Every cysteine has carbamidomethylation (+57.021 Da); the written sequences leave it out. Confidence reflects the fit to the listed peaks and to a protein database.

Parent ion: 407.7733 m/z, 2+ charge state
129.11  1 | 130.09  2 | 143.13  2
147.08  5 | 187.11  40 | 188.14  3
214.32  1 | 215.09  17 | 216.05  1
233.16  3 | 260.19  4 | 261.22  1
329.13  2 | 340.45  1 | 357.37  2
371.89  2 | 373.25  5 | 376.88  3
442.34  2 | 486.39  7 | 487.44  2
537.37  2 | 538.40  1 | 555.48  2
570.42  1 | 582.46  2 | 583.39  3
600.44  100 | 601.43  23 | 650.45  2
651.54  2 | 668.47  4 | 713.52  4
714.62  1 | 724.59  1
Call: TLNIIIK
Confidence: 0.50
Also possible: TLNLLLK (confidence 0.50)
Neutral mass: 813.532 Da
Assignments for the leading candidate:
  600.44 y5+
  187.11 a2+
  601.43 y5+ M+1
  215.09 b2+
  486.39 y4+
  147.08 y1+
  373.25 y3+
  713.52 y6+
  668.47 b6+
  260.19 y2+
  583.39 y5-NH3+
  555.48 b5+
  442.34 b4+
  130.09 y1-NH3+
  329.13 b3+
  650.45 b6-H2O+
  487.44 y4+ M+1
  714.62 y6+ M+1

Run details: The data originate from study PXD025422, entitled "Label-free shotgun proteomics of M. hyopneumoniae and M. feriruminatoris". Species listed for the study: Mesomycoplasma hyopneumoniae 232 and Mycoplasma feriruminatoris. Conditions of this sample: strain: 232; material: cells; medium: Hayflick medium without glucose with 0.5% sodium pyruvate; time: 48 h growth. The protease here was trypsin. Spectra were acquired by CID fragmentation; the instrument was LTQ Orbitrap Velos. Low-resolution MS/MS; allow 0.5 m/z on fragment masses.